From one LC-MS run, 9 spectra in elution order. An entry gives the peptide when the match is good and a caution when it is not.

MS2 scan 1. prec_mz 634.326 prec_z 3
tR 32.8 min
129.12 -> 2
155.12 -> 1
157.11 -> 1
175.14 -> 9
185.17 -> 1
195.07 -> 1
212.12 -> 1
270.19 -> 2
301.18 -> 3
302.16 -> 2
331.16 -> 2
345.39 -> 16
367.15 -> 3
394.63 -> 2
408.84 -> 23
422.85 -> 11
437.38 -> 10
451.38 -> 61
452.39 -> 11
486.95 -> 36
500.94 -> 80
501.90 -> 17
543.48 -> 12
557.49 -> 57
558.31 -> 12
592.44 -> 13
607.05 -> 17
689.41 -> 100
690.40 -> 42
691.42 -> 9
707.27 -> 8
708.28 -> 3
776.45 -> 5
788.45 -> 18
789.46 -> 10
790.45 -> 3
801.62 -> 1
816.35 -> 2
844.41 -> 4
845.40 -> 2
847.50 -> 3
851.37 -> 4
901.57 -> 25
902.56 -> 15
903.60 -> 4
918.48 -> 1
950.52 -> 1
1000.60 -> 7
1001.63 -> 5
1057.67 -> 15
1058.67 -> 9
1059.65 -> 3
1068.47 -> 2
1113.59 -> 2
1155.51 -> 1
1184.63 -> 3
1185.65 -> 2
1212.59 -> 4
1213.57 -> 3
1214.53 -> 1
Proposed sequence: MPGGGASAASGRLLTAAEQR
Estimated confidence: uncertain
Alternative assignments: none in contention
Precursor neutral mass: 1899.956 Da
Peak identities:
ion	m/z
y1	175.14
b11²⁺	422.85
y8²⁺	451.38
b12²⁺	500.94
b13²⁺	557.49
y11-H2O²⁺	592.44
y7	788.45
y7 M+1	789.46
b11	844.41
b11 M+1	845.40
y8	901.57
y8 M+1	902.56
b12	1000.60
b12 M+1	1001.63
y9	1057.67
y9 M+1	1058.67
b13	1113.59
y11-NH3	1184.63
y11-NH3 M+1	1185.65

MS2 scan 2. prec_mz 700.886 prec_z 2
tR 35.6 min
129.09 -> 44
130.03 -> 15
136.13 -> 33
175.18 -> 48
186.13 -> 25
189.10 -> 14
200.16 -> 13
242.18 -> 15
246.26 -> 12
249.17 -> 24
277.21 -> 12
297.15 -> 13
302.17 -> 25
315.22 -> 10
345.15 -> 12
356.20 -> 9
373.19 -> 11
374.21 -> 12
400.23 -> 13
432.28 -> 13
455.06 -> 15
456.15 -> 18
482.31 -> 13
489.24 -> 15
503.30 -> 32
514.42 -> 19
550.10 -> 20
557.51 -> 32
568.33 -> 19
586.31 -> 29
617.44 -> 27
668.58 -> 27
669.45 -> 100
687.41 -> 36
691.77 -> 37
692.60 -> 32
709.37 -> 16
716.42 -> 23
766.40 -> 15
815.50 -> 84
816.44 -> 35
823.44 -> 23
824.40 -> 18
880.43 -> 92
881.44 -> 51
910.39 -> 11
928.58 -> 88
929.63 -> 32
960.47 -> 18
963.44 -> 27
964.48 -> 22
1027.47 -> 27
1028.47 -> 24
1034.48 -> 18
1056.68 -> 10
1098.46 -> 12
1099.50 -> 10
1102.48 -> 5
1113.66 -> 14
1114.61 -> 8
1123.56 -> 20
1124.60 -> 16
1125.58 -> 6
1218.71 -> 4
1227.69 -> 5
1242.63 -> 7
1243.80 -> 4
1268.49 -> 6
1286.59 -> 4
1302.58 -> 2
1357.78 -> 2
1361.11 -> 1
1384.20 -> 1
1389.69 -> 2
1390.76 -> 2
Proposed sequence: GTEGKIQAIAWAR
Estimated confidence: secure
Alternative assignments: none in contention
Modifications: none; Calculated mass: 1399.7572 Da; Organism: Homo sapiens; Precursor neutral mass: 1399.757 Da; Order not fixed by the main ion series: G1-T2, A8-I9
Peak identities:
ion	m/z
y1	175.18
y2	246.26
b4	345.15
y3	432.28
b5-NH3	456.15
y4	503.30
y10²⁺	557.51
b6-H2O	568.33
b6	586.31
y6	687.41
parent-H2O²⁺	691.77
y7	815.50
y7 M+1	816.44
b9-H2O	880.43
b9-H2O M+1	881.44
y8	928.58
y8 M+1	929.63
y9	1056.68
y10	1113.66
y10 M+1	1114.61
y11	1242.63
y11 M+1	1243.80

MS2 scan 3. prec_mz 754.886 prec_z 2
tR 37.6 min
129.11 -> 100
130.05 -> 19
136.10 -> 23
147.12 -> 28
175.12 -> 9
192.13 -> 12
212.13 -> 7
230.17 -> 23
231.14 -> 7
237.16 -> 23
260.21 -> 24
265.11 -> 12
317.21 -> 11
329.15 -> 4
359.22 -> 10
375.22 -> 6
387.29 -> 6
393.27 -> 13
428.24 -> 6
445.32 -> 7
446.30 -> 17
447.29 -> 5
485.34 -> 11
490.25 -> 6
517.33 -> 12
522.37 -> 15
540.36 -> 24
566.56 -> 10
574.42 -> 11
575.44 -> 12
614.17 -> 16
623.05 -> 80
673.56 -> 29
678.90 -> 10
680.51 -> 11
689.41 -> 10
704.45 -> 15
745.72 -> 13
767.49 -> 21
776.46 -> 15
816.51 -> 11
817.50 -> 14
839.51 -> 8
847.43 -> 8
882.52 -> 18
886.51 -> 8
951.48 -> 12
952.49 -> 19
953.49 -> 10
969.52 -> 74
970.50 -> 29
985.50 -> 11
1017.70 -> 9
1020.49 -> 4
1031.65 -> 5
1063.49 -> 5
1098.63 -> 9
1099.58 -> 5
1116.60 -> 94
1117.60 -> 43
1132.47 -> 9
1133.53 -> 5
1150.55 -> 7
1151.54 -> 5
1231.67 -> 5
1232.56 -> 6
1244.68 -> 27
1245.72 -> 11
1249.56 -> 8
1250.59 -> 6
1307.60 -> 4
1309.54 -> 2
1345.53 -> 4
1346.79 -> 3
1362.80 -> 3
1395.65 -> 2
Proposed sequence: YTKFSDSYASVIK
Estimated confidence: secure
Alternative assignments: none in contention
Modifications: none; Calculated mass: 1507.7559 Da; Organism: Homo sapiens; Precursor neutral mass: 1507.757 Da; Order not fixed by the main ion series: none
Peak identities:
ion	m/z
y1-H2O	129.11
y1	147.12
a2	237.16
y2	260.21
b2	265.11
y3	359.22
b3-H2O	375.22
b3	393.27
y4-H2O	428.24
y4	446.30
y4 M+1	447.29
y9²⁺	485.34
y5	517.33
b4-H2O	522.37
b4	540.36
y11²⁺	623.05
y12²⁺	673.56
y6	680.51
parent-H2O²⁺	745.72
y7	767.49
y8	882.52
y9-H2O	951.48
y9-NH3	952.49
y9-NH3 M+1	953.49
y9	969.52
y9 M+1	970.50
b9	1063.49
y10-H2O	1098.63
y10	1116.60
y10 M+1	1117.60
b10-H2O	1132.47
b10	1150.55
b10 M+1	1151.54
b11-H2O	1231.67
b11-NH3	1232.56
y11	1244.68
y11 M+1	1245.72
b11	1249.56
b11 M+1	1250.59
b12	1362.80

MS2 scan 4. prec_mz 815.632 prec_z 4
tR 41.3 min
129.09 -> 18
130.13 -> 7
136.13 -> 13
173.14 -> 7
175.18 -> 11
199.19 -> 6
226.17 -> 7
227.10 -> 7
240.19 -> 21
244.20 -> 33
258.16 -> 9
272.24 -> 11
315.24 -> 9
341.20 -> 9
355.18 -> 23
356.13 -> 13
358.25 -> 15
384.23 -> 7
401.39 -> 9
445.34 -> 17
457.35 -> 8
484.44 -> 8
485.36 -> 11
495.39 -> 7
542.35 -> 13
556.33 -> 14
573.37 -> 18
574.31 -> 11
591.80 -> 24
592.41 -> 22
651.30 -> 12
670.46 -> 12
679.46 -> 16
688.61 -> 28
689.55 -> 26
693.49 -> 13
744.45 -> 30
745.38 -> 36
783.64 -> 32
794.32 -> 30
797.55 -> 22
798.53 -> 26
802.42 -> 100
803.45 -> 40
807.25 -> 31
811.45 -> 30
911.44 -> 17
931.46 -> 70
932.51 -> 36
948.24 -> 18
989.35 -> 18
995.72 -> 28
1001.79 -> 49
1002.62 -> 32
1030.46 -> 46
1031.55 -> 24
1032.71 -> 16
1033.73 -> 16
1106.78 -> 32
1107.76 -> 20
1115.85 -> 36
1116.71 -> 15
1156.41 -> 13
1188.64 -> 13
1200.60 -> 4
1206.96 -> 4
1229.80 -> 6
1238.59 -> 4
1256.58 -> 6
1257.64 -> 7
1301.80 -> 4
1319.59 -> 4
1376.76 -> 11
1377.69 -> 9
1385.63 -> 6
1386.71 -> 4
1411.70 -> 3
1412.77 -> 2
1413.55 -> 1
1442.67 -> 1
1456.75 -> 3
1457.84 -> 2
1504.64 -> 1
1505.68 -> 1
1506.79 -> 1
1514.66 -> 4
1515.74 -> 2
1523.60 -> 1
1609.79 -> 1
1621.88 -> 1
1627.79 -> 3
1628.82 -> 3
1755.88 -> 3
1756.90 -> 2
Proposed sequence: GSLGSQGAKDEPEEELQKGMGTVEGGDQSNPK
Estimated confidence: secure
Alternative assignments: none in contention
Modifications: none; Calculated mass: 3258.4946 Da; Organism: Homo sapiens; Precursor neutral mass: 3258.499 Da; Order not fixed by the main ion series: G1-L3, S5-A8, K9-E13, G21-V23, G26-D27, P31-K32
Peak identities:
ion	m/z
y1-H2O	129.09
y2-H2O	226.17
y2-NH3	227.10
b3-H2O	240.19
y2	244.20
b3	258.16
b4	315.24
y3-NH3	341.20
y3	358.25
b5-H2O	384.23
y4	445.34
y5-NH3	556.33
y5	573.37
b14²⁺	693.49
y7	745.38
y8	802.42
y8 M+1	803.45
parent-H2O⁴⁺	811.45
y9	931.46
y9 M+1	932.51
y29³⁺	1001.79
y10 or b11	1030.46
b22-H2O²⁺ or y21-H2O²⁺	1106.78
y21²⁺ or b22²⁺	1115.85
y12	1188.64
b24²⁺	1229.80
b13-H2O	1238.59
b13	1256.58
y24²⁺	1301.80
y13	1319.59
y14	1376.76
y14 M+1	1377.69
b14	1385.63
b14 M+1	1386.71
y15	1504.64
y15 M+1	1505.68
b15	1514.66
b15 M+1	1515.74
b16-H2O	1609.79
b16	1627.79
b16 M+1	1628.82
b17	1755.88
b17 M+1	1756.90

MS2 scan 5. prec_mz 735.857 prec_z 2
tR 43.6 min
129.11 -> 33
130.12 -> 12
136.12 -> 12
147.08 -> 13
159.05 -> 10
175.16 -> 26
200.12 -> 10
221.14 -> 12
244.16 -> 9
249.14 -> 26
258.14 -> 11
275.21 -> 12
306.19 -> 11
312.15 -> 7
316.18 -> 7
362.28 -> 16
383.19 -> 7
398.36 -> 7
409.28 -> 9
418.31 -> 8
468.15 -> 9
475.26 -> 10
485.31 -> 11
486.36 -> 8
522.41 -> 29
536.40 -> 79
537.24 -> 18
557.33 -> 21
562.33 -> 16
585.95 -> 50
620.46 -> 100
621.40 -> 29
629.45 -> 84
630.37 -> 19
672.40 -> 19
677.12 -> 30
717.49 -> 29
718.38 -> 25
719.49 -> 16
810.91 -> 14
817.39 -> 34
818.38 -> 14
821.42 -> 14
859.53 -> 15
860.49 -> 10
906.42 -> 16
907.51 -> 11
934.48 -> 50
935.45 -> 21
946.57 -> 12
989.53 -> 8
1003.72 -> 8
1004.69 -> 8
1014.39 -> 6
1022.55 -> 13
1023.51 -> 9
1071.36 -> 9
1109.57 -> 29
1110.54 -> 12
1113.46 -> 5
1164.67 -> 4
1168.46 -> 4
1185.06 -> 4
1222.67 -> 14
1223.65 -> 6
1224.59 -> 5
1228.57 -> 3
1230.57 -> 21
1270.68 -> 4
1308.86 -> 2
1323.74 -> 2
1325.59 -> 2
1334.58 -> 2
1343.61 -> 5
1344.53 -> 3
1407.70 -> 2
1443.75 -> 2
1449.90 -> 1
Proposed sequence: M(+15.99)TLSYAEYLAHR
Estimated confidence: probable
Alternative assignments: none in contention
Modifications: oxidation on M1; Calculated mass: 1469.6973 Da; Organism: Homo sapiens; Precursor neutral mass: 1469.699 Da; Order not fixed by the main ion series: A6-L9
Peak identities:
ion	m/z
imm Y	136.12
y1	175.16
a2	221.14
b2	249.14
y2	312.15
b3	362.28
y3	383.19
y7	859.53
y7 M+1	860.49
y8	1022.55
y8 M+1	1023.51
y9	1109.57
y9 M+1	1110.54
y10	1222.67
y10 M+1	1223.65
y11	1323.74

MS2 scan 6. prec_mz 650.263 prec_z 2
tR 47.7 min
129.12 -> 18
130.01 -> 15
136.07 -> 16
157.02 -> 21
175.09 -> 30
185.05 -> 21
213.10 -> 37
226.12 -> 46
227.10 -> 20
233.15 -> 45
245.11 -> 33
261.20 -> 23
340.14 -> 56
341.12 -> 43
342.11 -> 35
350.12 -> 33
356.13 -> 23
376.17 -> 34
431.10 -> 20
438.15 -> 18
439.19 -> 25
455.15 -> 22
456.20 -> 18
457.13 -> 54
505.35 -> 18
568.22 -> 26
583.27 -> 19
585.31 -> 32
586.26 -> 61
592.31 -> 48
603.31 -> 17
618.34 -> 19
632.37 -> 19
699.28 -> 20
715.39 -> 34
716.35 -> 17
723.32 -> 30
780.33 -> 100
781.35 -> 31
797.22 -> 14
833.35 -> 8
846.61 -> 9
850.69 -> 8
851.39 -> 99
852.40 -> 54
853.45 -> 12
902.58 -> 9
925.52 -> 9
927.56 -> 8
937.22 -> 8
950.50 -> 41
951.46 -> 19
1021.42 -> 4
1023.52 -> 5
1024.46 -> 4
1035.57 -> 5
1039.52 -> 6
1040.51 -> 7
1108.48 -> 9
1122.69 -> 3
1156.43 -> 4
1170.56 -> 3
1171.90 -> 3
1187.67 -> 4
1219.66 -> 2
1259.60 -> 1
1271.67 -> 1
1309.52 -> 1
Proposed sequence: (+42.01)-M(+15.99)ATSSM(+15.99)PESER
Estimated confidence: probable
Alternative assignments: none in contention
Modifications: acetylation on the N-terminus, oxidation on M1 and oxidation on M6; Calculated mass: 1298.5119 Da; Organism: Homo sapiens; Precursor neutral mass: 1298.511 Da; Order not fixed by the main ion series: M1-A2, T3-S4, S5-P7, E8-E10
Peak identities:
ion	m/z
y1-H2O	157.02
y1	175.09
a2	233.15
b2	261.20
b4-H2O	431.10
b7	780.33
b7 M+1	781.35
y7-H2O	833.35
y7	851.39
y7 M+1	852.40
y9-H2O	1021.42
y9	1039.52

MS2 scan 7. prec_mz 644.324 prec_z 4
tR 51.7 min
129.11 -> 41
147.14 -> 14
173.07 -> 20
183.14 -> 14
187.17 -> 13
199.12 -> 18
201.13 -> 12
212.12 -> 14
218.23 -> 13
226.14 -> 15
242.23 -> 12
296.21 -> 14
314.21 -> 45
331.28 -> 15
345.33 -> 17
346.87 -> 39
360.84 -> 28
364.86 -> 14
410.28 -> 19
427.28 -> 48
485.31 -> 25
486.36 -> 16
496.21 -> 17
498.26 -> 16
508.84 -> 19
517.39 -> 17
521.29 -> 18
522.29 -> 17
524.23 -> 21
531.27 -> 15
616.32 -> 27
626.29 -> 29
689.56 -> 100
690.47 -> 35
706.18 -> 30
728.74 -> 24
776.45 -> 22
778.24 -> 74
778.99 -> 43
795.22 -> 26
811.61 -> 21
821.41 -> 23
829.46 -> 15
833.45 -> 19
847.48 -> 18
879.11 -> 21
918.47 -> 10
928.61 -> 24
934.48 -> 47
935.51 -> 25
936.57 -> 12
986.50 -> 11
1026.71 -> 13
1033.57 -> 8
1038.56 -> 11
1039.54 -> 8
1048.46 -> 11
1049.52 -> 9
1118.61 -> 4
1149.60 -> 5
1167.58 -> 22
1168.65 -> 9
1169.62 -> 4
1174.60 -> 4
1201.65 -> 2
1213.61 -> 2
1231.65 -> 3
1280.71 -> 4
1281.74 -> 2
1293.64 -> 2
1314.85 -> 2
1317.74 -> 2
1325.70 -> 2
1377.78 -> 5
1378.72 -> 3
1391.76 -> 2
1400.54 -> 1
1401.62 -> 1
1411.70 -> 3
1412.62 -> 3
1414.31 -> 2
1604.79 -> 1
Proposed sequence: GDSIQNEKNPNPIESLEKESAFK
Estimated confidence: probable
Alternative assignments: none in contention
Modifications: none; Calculated mass: 2573.2609 Da; Organism: Homo sapiens; Precursor neutral mass: 2573.267 Da; Order not fixed by the main ion series: G1-D2, S3-N9, S15-S20, A21-F22
Peak identities:
ion	m/z
y1-H2O	129.11
y1	147.14
b2	173.07
y3²⁺	183.14
y13³⁺	498.26
y12²⁺	689.56
y14²⁺	795.22
y7-NH3	821.41
y8-NH3	934.48
y8-NH3 M+1	935.51
b9	986.50
y9	1038.56
y9 M+1	1039.54
y10	1167.58
y10 M+1	1168.65
y11	1280.71
y11 M+1	1281.74
y12	1377.78
y12 M+1	1378.72

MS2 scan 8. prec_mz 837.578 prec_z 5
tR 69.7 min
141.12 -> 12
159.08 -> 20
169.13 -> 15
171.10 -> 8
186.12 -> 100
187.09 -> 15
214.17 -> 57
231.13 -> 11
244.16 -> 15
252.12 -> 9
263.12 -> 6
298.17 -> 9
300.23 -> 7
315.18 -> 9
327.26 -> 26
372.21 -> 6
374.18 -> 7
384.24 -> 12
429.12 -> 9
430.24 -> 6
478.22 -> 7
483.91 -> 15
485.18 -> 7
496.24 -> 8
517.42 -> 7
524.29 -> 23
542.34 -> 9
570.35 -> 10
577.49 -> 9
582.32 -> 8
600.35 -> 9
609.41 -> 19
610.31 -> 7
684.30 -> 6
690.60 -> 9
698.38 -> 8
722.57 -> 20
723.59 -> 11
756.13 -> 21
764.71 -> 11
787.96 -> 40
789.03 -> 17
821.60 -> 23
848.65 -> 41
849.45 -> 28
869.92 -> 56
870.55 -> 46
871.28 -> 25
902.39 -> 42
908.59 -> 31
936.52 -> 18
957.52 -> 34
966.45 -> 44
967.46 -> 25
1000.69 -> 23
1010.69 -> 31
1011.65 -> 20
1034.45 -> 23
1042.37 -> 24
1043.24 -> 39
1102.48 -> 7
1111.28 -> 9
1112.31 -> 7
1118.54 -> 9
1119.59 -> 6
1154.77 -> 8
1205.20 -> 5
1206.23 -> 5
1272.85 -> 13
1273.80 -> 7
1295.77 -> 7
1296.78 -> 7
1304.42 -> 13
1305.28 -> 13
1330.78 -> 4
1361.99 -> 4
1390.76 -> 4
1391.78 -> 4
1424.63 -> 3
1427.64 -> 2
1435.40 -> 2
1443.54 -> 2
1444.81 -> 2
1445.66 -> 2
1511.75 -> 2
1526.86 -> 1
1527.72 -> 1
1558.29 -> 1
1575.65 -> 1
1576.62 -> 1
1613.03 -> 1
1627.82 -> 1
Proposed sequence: NVLGWQDANSTEFDPTTSHPVVVDMPEHNPGQM(+15.99)GGTM(+15.99)R
Estimated confidence: probable
Alternative assignments: none in contention
Modifications: oxidation on M33 and oxidation on M37; Calculated mass: 4182.8470 Da; Organism: Homo sapiens; Precursor neutral mass: 4182.854 Da; Order not fixed by the main ion series: N1-V2, D7-E12, F13-D14, P15-T16, H19-D24, P26-E27, H28-N29, P30-Q32, M33-R38
Peak identities:
ion	m/z
imm W	159.08
a2	186.12
b2	214.17
b3	327.26
b4	384.24
y9²⁺	483.91
a5	542.34
b5	570.35
y11²⁺	609.41
y6	684.30
b6	698.38
y13²⁺	722.57
y14²⁺	787.96
y24³⁺	869.92
y26³⁺	957.52
y9	966.45
y9 M+1	967.46
y20²⁺	1111.28
y21²⁺	1154.77
y22²⁺	1205.20
b24-H2O²⁺	1296.78
y24²⁺	1304.42
y13	1443.54
b13-H2O	1444.81
b13-NH3	1445.66

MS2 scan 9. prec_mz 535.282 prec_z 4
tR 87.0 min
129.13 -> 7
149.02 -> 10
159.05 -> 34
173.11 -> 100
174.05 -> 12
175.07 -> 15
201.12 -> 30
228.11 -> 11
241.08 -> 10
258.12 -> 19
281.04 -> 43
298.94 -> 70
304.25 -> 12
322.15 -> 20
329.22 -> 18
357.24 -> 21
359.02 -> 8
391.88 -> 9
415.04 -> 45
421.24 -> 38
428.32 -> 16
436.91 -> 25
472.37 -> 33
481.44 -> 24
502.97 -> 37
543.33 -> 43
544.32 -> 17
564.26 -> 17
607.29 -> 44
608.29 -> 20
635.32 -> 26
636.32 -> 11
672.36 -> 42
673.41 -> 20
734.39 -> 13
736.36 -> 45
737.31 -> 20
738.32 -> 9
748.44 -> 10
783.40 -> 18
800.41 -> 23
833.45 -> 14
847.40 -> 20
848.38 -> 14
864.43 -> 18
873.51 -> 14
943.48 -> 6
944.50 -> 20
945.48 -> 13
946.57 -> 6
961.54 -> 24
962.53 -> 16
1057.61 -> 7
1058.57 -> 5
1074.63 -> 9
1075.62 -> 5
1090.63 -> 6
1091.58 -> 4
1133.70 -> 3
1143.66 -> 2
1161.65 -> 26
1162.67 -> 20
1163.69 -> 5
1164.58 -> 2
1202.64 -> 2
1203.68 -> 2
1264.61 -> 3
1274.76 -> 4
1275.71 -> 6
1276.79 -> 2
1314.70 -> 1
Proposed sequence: TVQVVPHITDAIQEWVM(+15.99)R
Estimated confidence: secure
Alternative assignments: none in contention
Modifications: oxidation on M17; Calculated mass: 2137.0990 Da; Organism: Homo sapiens; Precursor neutral mass: 2137.099 Da; Order not fixed by the main ion series: T1-V2, V5-I8, T9-D10
Peak identities:
ion	m/z
imm W	159.05
a2	173.11
y1	175.07
b2	201.12
y2	322.15
b3	329.22
y3	421.24
b4	428.32
y4	607.29
y4 M+1	608.29
y5	736.36
y5 M+1	737.31
y6	864.43
b10	1090.63
b10 M+1	1091.58
b11-H2O	1143.66
b11	1161.65
b11 M+1	1162.67
y10	1264.61
b12	1274.76

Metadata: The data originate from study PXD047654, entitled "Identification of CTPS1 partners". Sample origin: Homo sapiens. Recorded for this sample: strain: HEK293T; material: cells; extract: GFP-Trap immunoprecipitate, on-bead tryptic digest. Cleavage enzyme: trypsin. How were the spectra acquired? On Orbitrap Fusion, using HCD. The fragment scans are low resolution (about ±0.5 m/z).